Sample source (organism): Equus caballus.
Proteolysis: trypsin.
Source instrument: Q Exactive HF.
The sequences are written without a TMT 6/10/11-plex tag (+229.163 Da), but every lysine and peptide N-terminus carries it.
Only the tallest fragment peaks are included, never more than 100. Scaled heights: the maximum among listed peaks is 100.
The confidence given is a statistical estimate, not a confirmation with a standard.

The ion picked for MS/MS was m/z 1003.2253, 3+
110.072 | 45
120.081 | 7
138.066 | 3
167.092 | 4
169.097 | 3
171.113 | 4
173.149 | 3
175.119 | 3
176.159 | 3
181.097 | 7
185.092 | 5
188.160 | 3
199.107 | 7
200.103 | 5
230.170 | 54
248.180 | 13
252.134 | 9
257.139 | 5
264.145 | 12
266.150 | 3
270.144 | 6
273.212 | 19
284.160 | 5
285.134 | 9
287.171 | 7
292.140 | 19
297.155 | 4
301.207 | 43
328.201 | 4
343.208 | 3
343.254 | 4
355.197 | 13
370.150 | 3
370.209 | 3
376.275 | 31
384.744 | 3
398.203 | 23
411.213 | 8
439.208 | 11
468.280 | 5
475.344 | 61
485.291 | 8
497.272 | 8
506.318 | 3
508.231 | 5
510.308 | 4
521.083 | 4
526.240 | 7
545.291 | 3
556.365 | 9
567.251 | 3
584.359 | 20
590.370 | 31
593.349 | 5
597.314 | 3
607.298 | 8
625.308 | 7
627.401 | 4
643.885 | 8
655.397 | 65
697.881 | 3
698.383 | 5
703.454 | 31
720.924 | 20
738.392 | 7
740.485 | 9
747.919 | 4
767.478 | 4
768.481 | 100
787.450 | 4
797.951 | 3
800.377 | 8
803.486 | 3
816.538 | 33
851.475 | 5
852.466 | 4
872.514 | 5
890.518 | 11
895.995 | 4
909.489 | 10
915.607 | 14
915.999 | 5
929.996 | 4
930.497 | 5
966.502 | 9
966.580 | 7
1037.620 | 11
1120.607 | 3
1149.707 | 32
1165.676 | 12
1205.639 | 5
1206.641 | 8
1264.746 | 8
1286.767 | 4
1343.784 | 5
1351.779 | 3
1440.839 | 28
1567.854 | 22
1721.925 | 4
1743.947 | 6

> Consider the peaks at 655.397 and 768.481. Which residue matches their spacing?
With a residue mass of 113.084, leucine or isoleucine (L/I) matches the gap of 113.084.

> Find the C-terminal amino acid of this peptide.
Lysine, symbol K.

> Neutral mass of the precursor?
Result 3006.654 Da; calc: (m/z − 1.00728) × 3.

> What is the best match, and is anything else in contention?
- APSVALPTAQVSTDPGHFSVLLDVK | 99%

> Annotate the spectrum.
  110.072 Imm-H
  120.081 Imm-F
  171.113 internal VA
  181.097 internal PT-H2O
  185.092 internal PS
  199.107 internal PT
  200.103 internal AQ
  230.170 whole tag
  252.134 internal PTA-H2O
  257.139 internal HF-CO
  266.150 internal PSV-H2O
  270.144 internal PTA
  273.212 a1
  284.160 internal PSV
  285.134 internal HF
  292.140 internal PGH
  301.207 b1
  355.197 internal PSVA
  376.275 y1
  398.203 internal PTAQ
  439.208 internal PGHF
  468.280 internal PSVAL
  475.344 y2
  485.291 b3
  497.272 internal PTAQV
  526.240 internal PGHFS
  556.365 a4
  584.359 b4
  590.370 y3
  625.308 internal PGHFSV
  627.401 a5
  643.885 y9(2+)
  655.397 b5
  703.454 y4
  720.924 y11(2+)
  740.485 a6
  768.481 b6
  816.538 y5
  915.607 y6
  929.996 b17(2+)
  930.497 b17(2+) iso1
  966.580 b8
  1037.620 b9
  1120.607 y19(2+)
  1149.707 y8
  1165.676 b10
  1264.746 b11
  1286.767 y9
  1343.784 y10
  1351.779 b12
  1440.839 y11
  1567.854 b14
  1721.925 b16
  1743.947 y14